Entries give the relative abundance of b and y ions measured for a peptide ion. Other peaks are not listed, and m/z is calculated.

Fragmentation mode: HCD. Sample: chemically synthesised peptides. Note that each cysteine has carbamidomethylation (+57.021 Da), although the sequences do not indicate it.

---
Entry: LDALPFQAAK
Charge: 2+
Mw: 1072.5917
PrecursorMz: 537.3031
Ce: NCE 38
ms2:
- [147.113, 4, "y1"]
- [218.150, 4, "y2"]
- [229.118, 100, "b2"]
- [289.187, 11, "y3"]
- [300.155, 58, "b3"]
- [331.187, 7, "y6++"]
- [417.246, 12, "y4"]
- [564.314, 8, "y5"]
- [661.367, 54, "y6"]
- [774.451, 4, "y7"]
- [845.488, 5, "y8"]
- [960.515, 3, "y9"]

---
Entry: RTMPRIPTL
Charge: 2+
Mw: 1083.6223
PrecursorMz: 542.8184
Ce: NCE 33
ms2:
- [132.102, 29, "y1"]
- [233.150, 14, "y2"]
- [321.679, 86, "b5++"]
- [330.202, 100, "y3"]
- [378.221, 29, "b6++"]
- [389.197, 29, "b3"]
- [477.271, 57, "b8++"]
- [696.440, 43, "y6"]
- [827.481, 43, "y7"]
- [928.528, 71, "y8"]

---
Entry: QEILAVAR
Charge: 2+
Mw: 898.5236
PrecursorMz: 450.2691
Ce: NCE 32
ms2:
- [175.119, 31, "y1"]
- [246.156, 18, "y2"]
- [258.108, 19, "b2"]
- [265.176, 2, "y5++"]
- [345.224, 30, "y3"]
- [371.193, 6, "b3"]
- [416.262, 100, "y4"]
- [529.346, 92, "y5"]
- [642.430, 69, "y6"]
- [771.472, 12, "y7"]

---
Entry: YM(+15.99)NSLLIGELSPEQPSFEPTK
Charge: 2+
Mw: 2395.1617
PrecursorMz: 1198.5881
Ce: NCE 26
ms2:
- [147.113, 3, "y1"]
- [248.160, 2, "y2"]
- [311.106, 16, "b2"]
- [345.213, 30, "y3"]
- [425.149, 12, "b3"]
- [474.256, 9, "y4"]
- [512.181, 15, "b4"]
- [621.324, 4, "y5"]
- [625.265, 19, "b5"]
- [708.356, 2, "y6"]
- [738.349, 34, "b6"]
- [805.409, 59, "y7"]
- [851.433, 24, "b7"]
- [908.455, 5, "b8"]
- [933.468, 6, "y8"]
- [1037.497, 13, "b9"]
- [1062.510, 2, "y9"]
- [1150.581, 11, "b10"]
- [1159.563, 76, "y10"]
- [1237.613, 13, "b11"]
- [1246.595, 55, "y11"]
- [1359.679, 25, "y12"]
- [1463.709, 1, "b13"]
- [1488.722, 13, "y13"]
- [1545.743, 100, "y14"]
- [1591.767, 4, "b14"]
- [1658.827, 31, "y15"]
- [1771.911, 17, "y16"]
- [1884.995, 3, "y17"]
- [1972.027, 1, "y18"]

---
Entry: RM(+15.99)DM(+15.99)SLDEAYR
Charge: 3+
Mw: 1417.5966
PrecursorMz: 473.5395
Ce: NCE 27
ms2:
- [175.119, 8, "y1"]
- [283.607, 10, "b4++"]
- [327.123, 9, "b5++"]
- [338.182, 9, "y2"]
- [409.219, 25, "y3"]
- [419.171, 9, "b3"]
- [538.262, 33, "y4"]
- [566.206, 14, "b4"]
- [653.289, 100, "y5"]
- [766.373, 10, "y6"]
- [853.405, 5, "y7"]
- [881.349, 4, "b7"]

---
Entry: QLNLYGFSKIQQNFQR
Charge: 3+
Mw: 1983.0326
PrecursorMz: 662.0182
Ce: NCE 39
ms2:
- [175.119, 38, "y1"]
- [242.150, 25, "b2"]
- [303.178, 12, "y2"]
- [356.193, 16, "b3"]
- [450.246, 17, "y3"]
- [531.296, 10, "y8++"]
- [564.289, 29, "y4"]
- [574.812, 7, "y9++"]
- [632.340, 2, "b5"]
- [648.346, 4, "y10++"]
- [676.857, 7, "y11++"]
- [692.347, 46, "y5"]
- [758.389, 9, "y12++"]
- [820.406, 100, "y6"]
- [905.468, 4, "b15++"]
- [933.490, 77, "y7"]
- [1061.585, 19, "y8"]
- [1148.617, 27, "y9"]
- [1295.686, 5, "y10"]
- [1352.707, 15, "y11"]
- [1515.770, 6, "y12"]

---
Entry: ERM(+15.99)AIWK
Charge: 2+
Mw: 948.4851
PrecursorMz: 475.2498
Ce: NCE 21
ms2:
- [147.113, 60, "y1"]
- [286.151, 6, "b2"]
- [309.157, 3, "b5++"]
- [333.192, 69, "y2"]
- [402.197, 14, "b6++"]
- [410.729, 82, "y6++"]
- [446.276, 5, "y3"]
- [504.223, 7, "b4"]
- [517.313, 3, "y4"]
- [617.308, 100, "b5"]
- [664.349, 5, "y5"]
- [803.387, 84, "b6"]